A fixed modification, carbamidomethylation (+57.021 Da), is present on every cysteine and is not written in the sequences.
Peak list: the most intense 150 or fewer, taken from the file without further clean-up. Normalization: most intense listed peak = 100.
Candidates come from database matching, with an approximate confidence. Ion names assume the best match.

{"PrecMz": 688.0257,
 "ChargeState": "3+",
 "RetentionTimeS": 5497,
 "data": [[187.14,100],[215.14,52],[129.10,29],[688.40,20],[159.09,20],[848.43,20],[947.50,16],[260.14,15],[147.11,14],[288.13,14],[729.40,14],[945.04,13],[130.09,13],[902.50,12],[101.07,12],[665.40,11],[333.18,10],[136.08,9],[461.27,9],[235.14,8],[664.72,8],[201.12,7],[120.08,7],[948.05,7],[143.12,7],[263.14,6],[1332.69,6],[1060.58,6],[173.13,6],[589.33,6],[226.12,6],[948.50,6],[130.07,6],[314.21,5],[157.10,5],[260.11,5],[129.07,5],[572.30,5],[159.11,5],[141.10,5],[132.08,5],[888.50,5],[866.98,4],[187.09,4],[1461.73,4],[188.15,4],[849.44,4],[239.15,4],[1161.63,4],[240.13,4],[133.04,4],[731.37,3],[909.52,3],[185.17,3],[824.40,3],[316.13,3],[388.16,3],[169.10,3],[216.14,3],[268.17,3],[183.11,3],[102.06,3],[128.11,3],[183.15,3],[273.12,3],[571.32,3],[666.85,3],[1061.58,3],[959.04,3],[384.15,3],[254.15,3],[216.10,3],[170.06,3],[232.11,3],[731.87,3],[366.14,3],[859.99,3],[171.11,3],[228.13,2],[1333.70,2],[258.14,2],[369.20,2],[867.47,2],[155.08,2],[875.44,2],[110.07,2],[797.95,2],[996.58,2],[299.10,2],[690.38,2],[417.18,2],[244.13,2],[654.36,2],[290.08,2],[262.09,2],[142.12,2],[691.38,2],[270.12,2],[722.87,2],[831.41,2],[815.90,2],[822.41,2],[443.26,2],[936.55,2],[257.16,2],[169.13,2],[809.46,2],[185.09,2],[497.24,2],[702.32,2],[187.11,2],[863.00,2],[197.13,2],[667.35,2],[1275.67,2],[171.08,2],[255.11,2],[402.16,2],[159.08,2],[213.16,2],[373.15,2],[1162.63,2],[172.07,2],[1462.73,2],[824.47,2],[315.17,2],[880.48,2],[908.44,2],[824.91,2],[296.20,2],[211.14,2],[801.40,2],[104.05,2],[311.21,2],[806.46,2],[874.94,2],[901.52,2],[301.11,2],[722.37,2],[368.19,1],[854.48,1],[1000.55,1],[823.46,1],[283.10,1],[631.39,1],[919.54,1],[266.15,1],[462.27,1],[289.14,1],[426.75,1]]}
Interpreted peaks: 187.14 (a2); 215.14 (b2); 129.10 (y1-18); 159.09 (imm. W); 848.43 (y7); 947.50 (y8); 260.14 (int TW-28); 147.11 (y1); 288.13 (int TW); 130.09 (y1-17); 101.07 (imm. Q); 333.18 (y3); 461.27 (y4); 201.12 (int VT); 1332.69 (y12); 1060.58 (y9); 173.13 (int VT-28); 589.33 (y5); 948.50 (y8 isotope); 314.21 (b3); 260.11 (int VC); 572.30 (y5-17); 1461.73 (y13); 188.15 (a2 isotope); 849.44 (y7 isotope); 1161.63 (y10); 133.04 (imm. C(cam)); 731.37 (y13^2); 185.17 (int LV-28); 316.13 (int WE); 388.16 (int CVQ); 216.14 (b2 isotope); 183.11 (int VT-18); 102.06 (imm. E); 273.12 (int GNT); 571.32 (y5-18); 666.85 (y12^2); 1061.58 (y9 isotope); 216.10 (int NT); 232.11 (int VC-28); 731.87 (y13^2 isotope); 228.13 (int VQ); 1333.70 (y12 isotope); 258.14 (y2-18); 875.44 (y15^2 isotope); 417.18 (int TWE); 270.12 (int TW-18); 722.87 (y13-17^2); 831.41 (y7-17); 815.90 (y14-17^2); 443.26 (y4-18); 257.16 (int QK); 197.13 (b2-18); 667.35 (y12^2 isotope); 1275.67 (y11); 255.11 (int GNT-18); 402.16 (int EGNT); 213.16 (int LV); 373.15 (int WEG); 1162.63 (y10 isotope); 172.07 (int GN); 1462.73 (y13 isotope); 315.17 (y3-18); 296.20 (b3-18); 874.94 (y15^2); 301.11 (int EGN); 722.37 (y13-18^2); 283.10 (int EGN-18); 462.27 (y4 isotope); 289.14 (int TW isotope)
Best candidate: TLVTWEGNTLVCVQKGEK
Match probability: 99%
Other contenders: none
Formula: C90H148N24O29S
Precursor mass error: -0.6 ppm
Share of listed intensity explained: 63%
Bond coverage: 13 of 17
Source protein: Retinol-binding protein 2 (Rbp2, Q08652)
Position in protein: 85-102
Protein's organism: Mus musculus
Observed mass: 2061.055 Da

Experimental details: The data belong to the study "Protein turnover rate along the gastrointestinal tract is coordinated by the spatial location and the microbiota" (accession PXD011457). Sampled organism(s): Mus musculus. Sample conditions: fraction: SAX fraction pH 11. Digest: trypsin. For these spectra the fragmentation method was HCD.